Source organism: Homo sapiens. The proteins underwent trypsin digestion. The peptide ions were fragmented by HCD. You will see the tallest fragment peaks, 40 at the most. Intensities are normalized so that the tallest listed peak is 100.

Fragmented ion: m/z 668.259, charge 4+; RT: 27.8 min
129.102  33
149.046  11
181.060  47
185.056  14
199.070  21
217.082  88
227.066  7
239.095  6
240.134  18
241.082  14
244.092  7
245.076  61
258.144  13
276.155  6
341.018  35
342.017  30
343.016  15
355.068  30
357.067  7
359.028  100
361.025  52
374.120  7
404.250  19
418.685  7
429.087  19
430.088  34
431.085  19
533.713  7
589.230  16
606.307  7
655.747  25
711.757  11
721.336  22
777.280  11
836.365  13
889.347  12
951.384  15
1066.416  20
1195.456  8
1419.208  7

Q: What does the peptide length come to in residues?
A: Number of residues: 22.

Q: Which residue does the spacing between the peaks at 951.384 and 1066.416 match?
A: Observed difference: 115.032. Matching residue: aspartate (D). Residue mass: 115.027.

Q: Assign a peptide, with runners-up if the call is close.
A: DEEEEKEVENEDEDDDDSDKEK
Confidence: 99%

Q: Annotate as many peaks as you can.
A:
217.082	a2+
245.076	b2+
129.102	y1-H2O+
655.747	y11++
721.336	y6+
1066.416	y9+
404.250	y3+
589.230	y10-H2O++
951.384	y8+
258.144	y2-H2O+
836.365	y7+
889.347	b7+
777.280	y13++
711.757	y12-NH3++
1195.456	y10+
227.066	b2-H2O+
533.713	y9++
374.120	b3+
418.685	y7++
606.307	y5+
244.092	EN internal
276.155	y2+

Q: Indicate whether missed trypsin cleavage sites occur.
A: 2 left uncut: after K6 and K20.

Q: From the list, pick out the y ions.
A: y2, y3, y5, y6, y7, y8, y9, y10, y11 and y13.

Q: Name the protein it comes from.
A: BRCA2 and CDKN1A-interacting protein (BCCIP, Q9P287), residues 25 to 46.

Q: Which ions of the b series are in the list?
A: b2, b3 and b7.